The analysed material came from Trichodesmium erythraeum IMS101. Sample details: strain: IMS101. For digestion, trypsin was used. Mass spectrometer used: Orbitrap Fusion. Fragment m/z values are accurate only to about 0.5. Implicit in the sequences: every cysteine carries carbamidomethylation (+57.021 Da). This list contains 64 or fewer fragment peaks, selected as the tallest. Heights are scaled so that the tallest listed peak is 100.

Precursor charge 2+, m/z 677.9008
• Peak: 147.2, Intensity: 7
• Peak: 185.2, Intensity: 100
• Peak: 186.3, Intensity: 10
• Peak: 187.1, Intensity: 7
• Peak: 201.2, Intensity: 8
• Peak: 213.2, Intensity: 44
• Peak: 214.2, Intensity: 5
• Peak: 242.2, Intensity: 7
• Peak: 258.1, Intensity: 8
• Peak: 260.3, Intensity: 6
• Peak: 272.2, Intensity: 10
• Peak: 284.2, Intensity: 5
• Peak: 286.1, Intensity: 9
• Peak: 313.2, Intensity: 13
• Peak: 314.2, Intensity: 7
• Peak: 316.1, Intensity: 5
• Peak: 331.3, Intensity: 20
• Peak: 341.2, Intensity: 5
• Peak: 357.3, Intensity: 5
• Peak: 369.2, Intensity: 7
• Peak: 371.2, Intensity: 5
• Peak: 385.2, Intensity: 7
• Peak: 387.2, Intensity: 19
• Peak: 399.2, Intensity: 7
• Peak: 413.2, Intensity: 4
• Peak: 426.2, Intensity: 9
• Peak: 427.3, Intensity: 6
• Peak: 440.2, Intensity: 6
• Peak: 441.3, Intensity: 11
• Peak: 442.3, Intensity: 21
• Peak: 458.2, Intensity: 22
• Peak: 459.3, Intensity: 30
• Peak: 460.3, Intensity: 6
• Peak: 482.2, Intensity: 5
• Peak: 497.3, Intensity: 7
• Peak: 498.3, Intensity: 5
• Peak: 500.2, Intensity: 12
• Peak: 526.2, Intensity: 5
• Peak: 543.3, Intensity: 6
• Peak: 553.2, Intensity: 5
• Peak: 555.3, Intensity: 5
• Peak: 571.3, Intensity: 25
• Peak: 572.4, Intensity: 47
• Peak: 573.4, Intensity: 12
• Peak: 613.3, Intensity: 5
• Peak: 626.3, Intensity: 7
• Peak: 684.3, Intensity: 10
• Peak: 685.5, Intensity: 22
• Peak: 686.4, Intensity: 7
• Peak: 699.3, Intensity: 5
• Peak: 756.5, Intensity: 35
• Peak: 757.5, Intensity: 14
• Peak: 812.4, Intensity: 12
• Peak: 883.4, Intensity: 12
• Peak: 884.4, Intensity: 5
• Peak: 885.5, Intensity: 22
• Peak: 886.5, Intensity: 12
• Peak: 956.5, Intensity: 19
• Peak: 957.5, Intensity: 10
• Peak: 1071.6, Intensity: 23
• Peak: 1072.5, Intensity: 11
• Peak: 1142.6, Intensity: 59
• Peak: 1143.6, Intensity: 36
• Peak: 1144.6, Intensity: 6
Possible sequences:
* LVADAEAILQALK - 99%
Mods: none | Theoretical neutral mass: 1353.7868 Da | Mass error: +0.2 ppm | Intensity explained: 70% | Cleavages seen: 11 of 12 | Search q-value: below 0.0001 | Source protein: Serine--tRNA ligase (serS, Q10YR2) | Position in protein: 305-317 | Precursor neutral mass: 1353.787 Da | Order taken from the database: L1-V2
Fragment ions:
| m/z | ion |
|---|---|
| 147.2 | y1 |
| 185.2 | a2 |
| 213.2 | b2 |
| 242.2 | y2-18 |
| 260.3 | y2 |
| 284.2 | b3 |
| 313.2 | y3-18 |
| 331.3 | y3 |
| 371.2 | a4 |
| 399.2 | b4 |
| 441.3 | y4-18 |
| 442.3 | a5 or y4-17 |
| 459.3 | y4 |
| 460.3 | y4 iso1 |
| 555.3 | y5-17 |
| 571.3 | a6 |
| 572.4 | y5 |
| 573.4 | y5 iso1 |
| 685.5 | y6 |
| 686.4 | y6 iso1 |
| 756.5 | y7 |
| 757.5 | y7 iso1 |
| 885.5 | y8 |
| 886.5 | y8 iso1 |
| 956.5 | y9 |
| 957.5 | y9 iso1 |
| 1071.6 | y10 |
| 1072.5 | y10 iso1 |
| 1142.6 | y11 |
| 1143.6 | y11 iso1 |